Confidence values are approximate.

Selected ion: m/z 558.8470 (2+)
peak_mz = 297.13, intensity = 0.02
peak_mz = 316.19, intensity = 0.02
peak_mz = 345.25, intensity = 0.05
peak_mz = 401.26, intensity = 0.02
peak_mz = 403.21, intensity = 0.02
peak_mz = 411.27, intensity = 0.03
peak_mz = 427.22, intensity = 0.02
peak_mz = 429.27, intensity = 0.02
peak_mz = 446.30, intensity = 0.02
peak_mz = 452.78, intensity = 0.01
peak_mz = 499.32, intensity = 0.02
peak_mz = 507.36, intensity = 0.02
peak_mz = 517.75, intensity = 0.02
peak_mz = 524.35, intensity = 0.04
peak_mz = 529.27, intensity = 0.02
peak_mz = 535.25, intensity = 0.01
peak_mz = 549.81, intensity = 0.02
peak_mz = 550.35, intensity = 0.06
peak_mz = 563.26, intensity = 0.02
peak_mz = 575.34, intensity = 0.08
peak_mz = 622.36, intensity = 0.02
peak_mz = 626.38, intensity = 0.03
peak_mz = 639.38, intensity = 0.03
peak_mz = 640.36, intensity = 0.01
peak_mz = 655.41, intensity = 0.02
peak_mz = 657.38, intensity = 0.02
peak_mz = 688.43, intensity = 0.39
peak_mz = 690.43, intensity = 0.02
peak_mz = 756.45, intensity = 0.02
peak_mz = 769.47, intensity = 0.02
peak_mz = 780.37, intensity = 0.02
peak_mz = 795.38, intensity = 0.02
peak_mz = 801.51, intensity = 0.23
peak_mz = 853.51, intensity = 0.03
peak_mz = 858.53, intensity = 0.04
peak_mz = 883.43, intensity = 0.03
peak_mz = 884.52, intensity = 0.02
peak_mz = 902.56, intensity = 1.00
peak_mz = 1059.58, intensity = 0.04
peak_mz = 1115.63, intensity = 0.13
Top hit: TITLLETVVK (confidence 0.99)
Modifications: none
Molecular formula: C51H93N11O16
Theoretical neutral mass: 1115.6802 Da
Mass error: -0.7 ppm
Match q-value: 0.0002
Peak assignments:
316.19,b3
345.25,y3
401.26,y7++
411.27,b4-H2O
429.27,b4
446.30,y4
499.32,y9-H2O++
524.35,b5-H2O
575.34,y5
688.43,y6
801.51,y7
853.51,b8-H2O
902.56,y8

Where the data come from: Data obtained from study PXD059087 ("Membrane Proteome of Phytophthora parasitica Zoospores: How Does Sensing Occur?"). Sample species: Phytophthora nicotianae. The sample: material: zoospore flagella membrane fraction; time: zoospore stage; medium: V8 liquid medium, then 2% water agar for 7 days, zoospores released in water; extract: membrane-enriched (Mem-PER), SDS-PAGE gel band in-gel tryptic digest. Protease for the digest: trypsin. Data acquired on timsTOF Pro.